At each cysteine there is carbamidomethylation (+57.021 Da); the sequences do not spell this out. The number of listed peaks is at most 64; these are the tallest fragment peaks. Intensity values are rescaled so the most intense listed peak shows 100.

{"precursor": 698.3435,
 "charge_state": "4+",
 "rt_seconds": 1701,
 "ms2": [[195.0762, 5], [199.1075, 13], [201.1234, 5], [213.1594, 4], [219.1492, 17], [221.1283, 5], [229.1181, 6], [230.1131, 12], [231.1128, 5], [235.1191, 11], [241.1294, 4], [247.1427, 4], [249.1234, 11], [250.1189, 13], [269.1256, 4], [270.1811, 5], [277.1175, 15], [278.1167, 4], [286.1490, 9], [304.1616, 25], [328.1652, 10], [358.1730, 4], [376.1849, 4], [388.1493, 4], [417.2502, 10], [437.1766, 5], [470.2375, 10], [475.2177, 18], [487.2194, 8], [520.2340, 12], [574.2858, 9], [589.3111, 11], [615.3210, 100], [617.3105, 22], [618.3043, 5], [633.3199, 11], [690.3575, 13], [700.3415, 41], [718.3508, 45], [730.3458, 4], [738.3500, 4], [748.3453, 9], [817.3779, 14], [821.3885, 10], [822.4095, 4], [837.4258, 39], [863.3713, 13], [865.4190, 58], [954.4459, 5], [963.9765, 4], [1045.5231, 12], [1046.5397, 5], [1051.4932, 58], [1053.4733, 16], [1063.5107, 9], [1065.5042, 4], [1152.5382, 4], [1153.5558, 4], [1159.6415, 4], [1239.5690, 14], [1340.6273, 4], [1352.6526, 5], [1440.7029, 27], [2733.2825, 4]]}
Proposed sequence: REPSFTFPTFEVLSTPHSDPNTQR
Posterior probability: 0.99
Theoretical neutral mass: 2789.3409 Da | Intensity explained: 70% | Bonds covered: 14 of 23 | Observed mass: 2789.345 Da | Stretches of unproven order: R1-E2, P3-S4, P8-T9, F10-V12, P20-R24
Identified fragments:
y(5): 615.3210
y(6): 730.3458
y(7): 817.3779
y(8): 954.4459
y(9): 1051.4932
y(10): 1152.5382
y(11): 1239.5690
y(12): 1352.6526
b(2): 286.1490
b(4): 470.2375
b(5): 617.3105
b(6): 718.3508
b(7): 865.4190
b(9): 1063.5107
b(2)-NH3: 269.1256
b(6)-H2O: 700.3415
a(5): 589.3111
a(6): 690.3575
a(7): 837.4258
int(PT): 199.1075
int(LS): 201.1234
int(VL): 213.1594
int(FT-CO): 221.1283
int(EV): 229.1181
int(TQ): 230.1131
int(FT-H2O): 231.1128
int(PH): 235.1191
int(FT): 249.1234
int(FE): 277.1175
int(FEV-H2O): 358.1730
int(FEV): 376.1849
int(PHSD): 437.1766
int(PTFE): 475.2177
int(PTFEV): 574.2858

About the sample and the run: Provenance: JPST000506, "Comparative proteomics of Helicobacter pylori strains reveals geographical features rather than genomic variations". Recorded for this sample: organism: Helicobacter pylori. Peptides were produced with trypsin as the protease.